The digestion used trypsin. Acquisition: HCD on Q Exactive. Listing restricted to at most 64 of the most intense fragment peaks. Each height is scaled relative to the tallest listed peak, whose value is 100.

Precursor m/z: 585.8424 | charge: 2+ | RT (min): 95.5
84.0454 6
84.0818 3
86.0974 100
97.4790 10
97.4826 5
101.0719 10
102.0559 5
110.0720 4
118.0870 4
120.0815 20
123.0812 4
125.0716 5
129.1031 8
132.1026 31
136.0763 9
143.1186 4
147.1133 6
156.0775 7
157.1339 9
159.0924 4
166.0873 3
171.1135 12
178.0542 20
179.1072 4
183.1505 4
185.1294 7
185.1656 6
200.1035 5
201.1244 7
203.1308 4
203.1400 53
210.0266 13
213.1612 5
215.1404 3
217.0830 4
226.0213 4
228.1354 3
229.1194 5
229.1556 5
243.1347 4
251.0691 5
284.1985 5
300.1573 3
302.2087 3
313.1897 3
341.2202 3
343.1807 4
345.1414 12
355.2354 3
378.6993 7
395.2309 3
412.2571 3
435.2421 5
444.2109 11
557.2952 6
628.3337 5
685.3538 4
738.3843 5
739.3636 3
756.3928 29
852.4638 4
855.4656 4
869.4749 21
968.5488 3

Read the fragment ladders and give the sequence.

The precursor at m/z 585.8424, charge 2+, has a neutral mass of 1169.670 Da.

Start at 19.018 (water plus a proton) and follow the y series from the C-terminus:
y1 132.1026: +113.0848 = L/I
y2 203.1400: +71.0374 = A
y3 302.2087: +99.0687 = V
Taking the last y ion from MH+ leaves 868.47 = a gap of unknown composition

b ions read from the N-terminal end; the starting point is a proton (1.007):
b2 217.0830: +216.0757 = a gap consistent with C + L/I, or D + T, or E + S
b3 345.1414: +128.0584 = Q
b4 444.2109: +99.0695 = V
b5 557.2952: +113.0843 = L/I
b6 685.3538: +128.0586 = Q
b7 756.3928: +71.0390 = A
b8 869.4749: +113.0821 = L/I
b9 968.5488: +99.0739 = V
Step from the last b ion to MH+ less water: 184.12 = a gap consistent with A + L/I

Putting the steps together: {216.0757}QVLQALVAL. This is not a full sequence. I and L are not distinguished.

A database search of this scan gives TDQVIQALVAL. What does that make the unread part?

216.0757: TD, 216.075 by calculation
Whole peptide: calculated 1169.666 Da, measured 1169.670.

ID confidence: 0.99
What each peak is:
  84.0454 imm. Q-NH3
  86.0974 imm. L/I
  101.0719 imm. Q
  132.1026 y1
  143.1186 int(VA-CO)
  171.1135 int(VA)
  185.1294 y2-H2O
  185.1656 int(VI-CO)
  200.1035 int(QA)
  203.1400 y2
  213.1612 int(VI)
  217.0830 b2
  228.1354 int(QV)
  284.1985 y3-H2O
  302.2087 y3
  313.1897 int(IQA)
  341.2202 int(QVI)
  345.1414 b3
  355.2354 int(ALVA)
  412.2571 int(VIQA)
  444.2109 b4
  557.2952 b5
  685.3538 b6
  738.3843 b7-H2O
  739.3636 b7-NH3
  756.3928 b7
  869.4749 b8
  968.5488 b9